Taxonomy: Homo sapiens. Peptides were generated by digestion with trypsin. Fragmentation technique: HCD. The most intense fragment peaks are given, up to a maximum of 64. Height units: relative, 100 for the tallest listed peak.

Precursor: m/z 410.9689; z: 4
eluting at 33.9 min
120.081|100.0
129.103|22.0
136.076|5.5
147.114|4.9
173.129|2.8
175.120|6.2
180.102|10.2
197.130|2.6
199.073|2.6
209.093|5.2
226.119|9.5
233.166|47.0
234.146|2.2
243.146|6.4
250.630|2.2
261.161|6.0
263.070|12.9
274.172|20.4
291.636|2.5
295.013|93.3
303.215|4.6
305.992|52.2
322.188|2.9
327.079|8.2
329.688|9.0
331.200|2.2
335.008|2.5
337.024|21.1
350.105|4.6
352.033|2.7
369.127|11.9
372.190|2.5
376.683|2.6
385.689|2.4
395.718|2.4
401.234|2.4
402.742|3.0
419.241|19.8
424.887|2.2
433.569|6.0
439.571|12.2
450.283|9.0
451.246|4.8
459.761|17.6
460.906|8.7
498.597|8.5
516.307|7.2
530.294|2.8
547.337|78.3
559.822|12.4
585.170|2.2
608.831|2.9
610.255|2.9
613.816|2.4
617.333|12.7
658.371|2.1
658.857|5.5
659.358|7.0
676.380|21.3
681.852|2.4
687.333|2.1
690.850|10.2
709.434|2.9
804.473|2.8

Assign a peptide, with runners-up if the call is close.
FIM[Oxidation]DSLNKEPFRK (high)

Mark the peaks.
  147.114 y1
  303.215 y2
  450.283 y3
  547.337 y4
  274.172 y4^2+
  676.380 y5
  804.473 y6
  402.742 y6^2+
  459.761 y7^2+
  516.307 y8^2+
  559.822 y9^2+
  617.333 y10^2+
  690.850 y11^2+
  460.906 y11^3+
  498.597 y12^3+
  261.161 b2
  610.255 b5
  129.103 y1-18
  658.371 y5-18
  659.358 y5-17
  329.688 y5-18^2+
  451.246 y7-17^2+
  608.831 y10-17^2+
  658.857 y11-64^2+
  681.852 y11-18^2+
  243.146 b2-18
  233.166 a2
  263.070 M[Oxidation]D internal
  350.105 M[Oxidation]DS internal
  372.190 NKE internal
  401.234 PFR internal
  120.081 F immonium

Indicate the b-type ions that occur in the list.
b2 and b5.

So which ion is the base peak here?
At m/z 120.081: F immonium, corresponding to the immonium ion of phenylalanine.